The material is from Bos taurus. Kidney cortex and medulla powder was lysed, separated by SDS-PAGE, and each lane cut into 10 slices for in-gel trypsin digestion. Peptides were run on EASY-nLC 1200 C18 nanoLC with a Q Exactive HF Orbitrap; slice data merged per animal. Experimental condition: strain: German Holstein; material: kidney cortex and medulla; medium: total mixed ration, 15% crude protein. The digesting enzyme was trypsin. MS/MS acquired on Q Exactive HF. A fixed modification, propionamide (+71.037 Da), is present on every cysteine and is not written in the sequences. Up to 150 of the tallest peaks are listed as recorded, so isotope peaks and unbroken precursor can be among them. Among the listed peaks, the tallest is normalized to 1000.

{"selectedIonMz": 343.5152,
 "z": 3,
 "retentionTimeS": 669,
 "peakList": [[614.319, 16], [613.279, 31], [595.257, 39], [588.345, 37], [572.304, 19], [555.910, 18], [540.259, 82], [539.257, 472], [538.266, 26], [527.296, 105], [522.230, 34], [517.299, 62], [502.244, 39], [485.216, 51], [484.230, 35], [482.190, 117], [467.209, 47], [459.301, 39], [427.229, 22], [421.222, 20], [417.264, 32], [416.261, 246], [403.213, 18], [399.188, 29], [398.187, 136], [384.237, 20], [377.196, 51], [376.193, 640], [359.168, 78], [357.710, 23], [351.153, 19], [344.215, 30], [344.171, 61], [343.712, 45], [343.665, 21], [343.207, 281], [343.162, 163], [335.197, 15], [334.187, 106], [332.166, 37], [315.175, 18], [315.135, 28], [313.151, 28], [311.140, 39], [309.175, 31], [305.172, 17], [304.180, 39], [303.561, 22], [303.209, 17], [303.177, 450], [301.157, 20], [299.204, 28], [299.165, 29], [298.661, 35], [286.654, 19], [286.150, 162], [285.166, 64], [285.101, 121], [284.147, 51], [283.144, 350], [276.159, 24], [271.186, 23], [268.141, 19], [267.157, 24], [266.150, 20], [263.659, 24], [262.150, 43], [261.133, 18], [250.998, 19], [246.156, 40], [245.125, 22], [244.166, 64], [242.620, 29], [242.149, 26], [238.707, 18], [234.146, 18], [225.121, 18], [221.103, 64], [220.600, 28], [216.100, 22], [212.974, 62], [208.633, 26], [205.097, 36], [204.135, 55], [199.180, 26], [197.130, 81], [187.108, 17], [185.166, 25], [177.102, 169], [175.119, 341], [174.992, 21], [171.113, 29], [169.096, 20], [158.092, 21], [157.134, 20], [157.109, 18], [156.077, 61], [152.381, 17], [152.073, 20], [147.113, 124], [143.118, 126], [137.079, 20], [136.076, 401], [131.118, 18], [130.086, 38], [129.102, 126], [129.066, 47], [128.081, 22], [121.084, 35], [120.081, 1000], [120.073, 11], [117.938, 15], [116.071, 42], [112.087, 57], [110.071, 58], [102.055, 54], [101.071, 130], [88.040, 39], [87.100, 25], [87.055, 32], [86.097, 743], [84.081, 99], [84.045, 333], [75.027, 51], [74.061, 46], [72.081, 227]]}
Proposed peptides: {"M(ox)HLSQIQR": 0.99}
Mass error: +0.5 ppm
Explained intensity: 33%
Bond coverage: 6 of 7
Protein: Eukaryotic translation initiation factor 3 subunit A (EIF3A, A0AAA9S6A7)
Position in protein: 203-210
Neutral mass: 1027.524 Da
Order not fixed by the main ion series: M1-H2
Explained peaks:
175.12: y1
303.18: y2
416.26: y3
208.63: y3²⁺
285.10: b2
398.19: b3
485.22: b4
613.28: b5
157.11: y1-H2O
158.09: y1-NH3
285.17: y2-H2O
286.15: y2-NH3
527.30: y4-NH3
614.32: y5-NH3
221.10: b2-CH4SO
334.19: b3-CH4SO
421.22: b4-CH4SO
467.21: b4-H2O
84.05: imm Q-NH3
86.10: imm L/I
101.07: imm Q
110.07: imm H
112.09: imm R-NH3
87.10: imm L/I 13C
304.18: y2 13C
399.19: b3 13C
417.26: y3 13C